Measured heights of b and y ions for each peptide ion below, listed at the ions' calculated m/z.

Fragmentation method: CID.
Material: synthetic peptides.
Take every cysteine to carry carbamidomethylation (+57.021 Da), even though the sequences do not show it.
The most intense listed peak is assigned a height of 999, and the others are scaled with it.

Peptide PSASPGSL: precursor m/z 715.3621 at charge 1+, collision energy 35
219.134   20 (y2)
276.155   10 (y3)
343.161   140 (b4)
373.208   999 (y4)
440.214   30 (b5)
460.240   220 (y5)
497.235   30 (b6)
531.277   50 (y6)
584.267   150 (b7)
618.309   10 (y7)

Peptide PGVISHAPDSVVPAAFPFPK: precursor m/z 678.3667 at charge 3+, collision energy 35
244.166   10 (y2)
437.745   669 (y8(2+))
481.241   40 (b10(2+))
487.279   90 (y9(2+))
488.287   20 (y4)
530.775   290 (b11(2+))
580.329   999 (y11(2+))
628.835   40 (b13(2+))
635.355   40 (y5)
662.362   20 (b7)
664.354   30 (b14(2+))
699.872   30 (b15(2+))
706.392   60 (y6)
773.407   20 (b16(2+))
777.429   50 (y7)
874.482   919 (y8)
895.467   30 (b18(2+))
973.551   40 (y9)
1060.542   100 (b11)
1159.651   240 (y11)

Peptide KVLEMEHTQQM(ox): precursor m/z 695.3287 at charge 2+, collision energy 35
228.171   50 (b2)
294.112   183 (y2)
341.255   100 (b3)
422.170   67 (y3)
434.223   33 (b7(2+))
470.297   183 (b4)
484.747   17 (b8(2+))
523.218   200 (y4)
525.205   17 (y8(2+))
548.776   183 (b9(2+))
581.747   67 (y9(2+))
601.338   216 (b5)
612.806   999 (b10(2+))
631.281   100 (y10(2+))
660.277   450 (y5)
730.380   333 (b6)
789.320   250 (y6)
867.439   533 (b7)
920.360   433 (y7)
968.487   316 (b8)
1049.403   300 (y8)
1096.546   666 (b9)
1162.487   433 (y9)
1224.604   200 (b10)
1261.555   200 (y10)

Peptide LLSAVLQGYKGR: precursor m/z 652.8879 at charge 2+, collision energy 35
484.313   133 (b5)
496.288   67 (y9(2+))
537.321   999 (b10(2+))
539.804   733 (y10(2+))
580.320   400 (y5)
596.346   67 (y11(2+))
708.379   333 (y6)
821.463   599 (y7)
920.531   133 (y8)
1073.635   133 (b10)
1078.600   200 (y10)

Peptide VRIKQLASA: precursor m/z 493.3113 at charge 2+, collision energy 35
177.087   189 (y2)
248.124   57 (y3)
256.177   245 (b2)
313.211   113 (b5(2+))
361.208   132 (y4)
365.727   19 (y7(2+))
369.261   377 (b3)
405.271   999 (b7(2+))
443.777   151 (y8(2+))
448.787   622 (b8(2+))
497.356   151 (b4)
617.362   57 (y6)
625.414   358 (b5)
730.446   132 (y7)
738.498   490 (b6)
809.536   509 (b7)

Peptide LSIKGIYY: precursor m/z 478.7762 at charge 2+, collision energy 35
182.081   460 (y1)
201.123   110 (b2)
314.207   10 (b3)
345.145   320 (y2)
378.718   30 (y6(2+))
388.239   170 (b7(2+))
422.234   30 (y7(2+))
442.302   60 (b4)
515.250   40 (y4)
612.408   330 (b6)
643.345   90 (y5)
756.429   320 (y6)
775.471   999 (b7)
843.461   90 (y7)

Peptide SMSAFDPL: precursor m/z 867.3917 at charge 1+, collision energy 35
306.112   20 (b3)
344.182   20 (y3)
377.149   70 (b4)
491.250   20 (y4)
524.217   110 (b5)
562.287   10 (y5)
639.244   999 (b6)
649.319   100 (y6)
736.297   10 (b7)

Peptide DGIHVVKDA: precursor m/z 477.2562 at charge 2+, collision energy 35
205.082   100 (y2)
286.140   30 (b3)
333.177   150 (y3)
334.690   470 (y6(2+))
375.219   110 (b7(2+))
391.232   60 (y7(2+))
419.743   999 (y8(2+))
423.199   200 (b4)
432.245   569 (y4)
522.267   180 (b5)
531.314   180 (y5)
621.336   240 (b6)
668.373   230 (y6)
749.430   110 (b7)

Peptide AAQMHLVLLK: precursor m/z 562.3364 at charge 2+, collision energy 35
260.197   236 (y2)
271.140   272 (b3)
326.665   73 (b6(2+))
361.750   54 (y6(2+))
373.281   436 (y3)
402.181   91 (b4)
427.270   54 (y7(2+))
432.742   54 (b8(2+))
472.349   381 (y4)
491.299   490 (y8(2+))
526.818   545 (y9(2+))
539.240   236 (b5)
585.433   400 (y5)
652.324   327 (b6)
722.492   999 (y6)
751.392   599 (b7)
853.533   981 (y7)
864.476   690 (b8)
977.560   745 (b9)
981.591   218 (y8)